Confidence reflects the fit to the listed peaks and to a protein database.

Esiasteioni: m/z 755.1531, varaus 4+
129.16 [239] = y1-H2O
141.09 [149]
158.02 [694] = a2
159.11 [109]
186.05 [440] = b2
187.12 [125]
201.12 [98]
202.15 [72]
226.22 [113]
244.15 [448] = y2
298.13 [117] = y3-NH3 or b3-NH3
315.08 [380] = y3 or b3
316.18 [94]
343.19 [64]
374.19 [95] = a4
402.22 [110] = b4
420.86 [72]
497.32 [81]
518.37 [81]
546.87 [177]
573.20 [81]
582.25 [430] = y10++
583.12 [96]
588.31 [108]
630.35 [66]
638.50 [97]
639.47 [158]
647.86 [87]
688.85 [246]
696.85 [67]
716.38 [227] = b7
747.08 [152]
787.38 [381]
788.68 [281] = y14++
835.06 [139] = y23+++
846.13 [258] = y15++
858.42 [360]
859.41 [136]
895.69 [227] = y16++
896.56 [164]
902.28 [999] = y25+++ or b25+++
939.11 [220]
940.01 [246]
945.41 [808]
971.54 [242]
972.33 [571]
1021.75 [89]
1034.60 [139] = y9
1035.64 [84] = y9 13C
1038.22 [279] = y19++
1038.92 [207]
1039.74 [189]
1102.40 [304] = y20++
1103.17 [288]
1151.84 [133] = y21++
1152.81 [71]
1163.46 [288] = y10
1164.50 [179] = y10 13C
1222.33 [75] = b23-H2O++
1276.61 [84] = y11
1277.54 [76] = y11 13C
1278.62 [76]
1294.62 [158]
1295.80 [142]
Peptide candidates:
1) NAESNAEVKGLDVDSLVIEHIQVNKAPK (prob. 99%)
Modifications: none
Molecular formula: C130H217N37O45
Mass error: +0.1 ppm
Share of listed intensity explained: 50%
Bonds covered: 13 of 27
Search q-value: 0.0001
Observed mass: 3016.583 Da
Residues the ladder does not order: N1-A2, E3-S4, A6-E7, G10-D12, S15-V17, H20-A26, P27-K28

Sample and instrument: Origin (species): Xenopus laevis. The digesting enzyme was trypsin. Acquisition details: instrument Orbitrap Fusion, fragmentation HCD. Fragment tolerance: 0.5 m/z.